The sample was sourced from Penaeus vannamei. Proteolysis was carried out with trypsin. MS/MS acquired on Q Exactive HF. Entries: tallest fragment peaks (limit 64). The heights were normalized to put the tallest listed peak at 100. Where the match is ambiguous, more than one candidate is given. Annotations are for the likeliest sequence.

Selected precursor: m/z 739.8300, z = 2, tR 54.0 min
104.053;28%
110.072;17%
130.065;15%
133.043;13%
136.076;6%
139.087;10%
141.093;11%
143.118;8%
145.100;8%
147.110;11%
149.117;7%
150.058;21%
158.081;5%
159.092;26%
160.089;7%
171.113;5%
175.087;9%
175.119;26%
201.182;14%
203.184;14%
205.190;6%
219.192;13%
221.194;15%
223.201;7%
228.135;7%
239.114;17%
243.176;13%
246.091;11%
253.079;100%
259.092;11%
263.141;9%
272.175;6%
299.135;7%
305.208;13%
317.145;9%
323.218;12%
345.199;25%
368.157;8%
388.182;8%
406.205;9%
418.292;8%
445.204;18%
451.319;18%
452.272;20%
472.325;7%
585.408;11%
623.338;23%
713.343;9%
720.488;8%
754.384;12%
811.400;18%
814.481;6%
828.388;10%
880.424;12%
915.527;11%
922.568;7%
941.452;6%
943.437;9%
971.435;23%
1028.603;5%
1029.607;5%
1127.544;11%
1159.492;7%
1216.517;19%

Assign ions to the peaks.
104.053 = imm. M, 623.338 = b3, 971.435 = b6, 150.058 = y1, 1216.517 = b9, 811.400 = b5, 133.043 = imm. C(cam), 754.384 = b4, 246.091 = internal-MGG, 263.141 = y2, 943.437 = a6, 228.135 = internal-GGL, 1159.492 = b8

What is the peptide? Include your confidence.
(itraq8)-FGNMGC(cam)MGGLM [99%]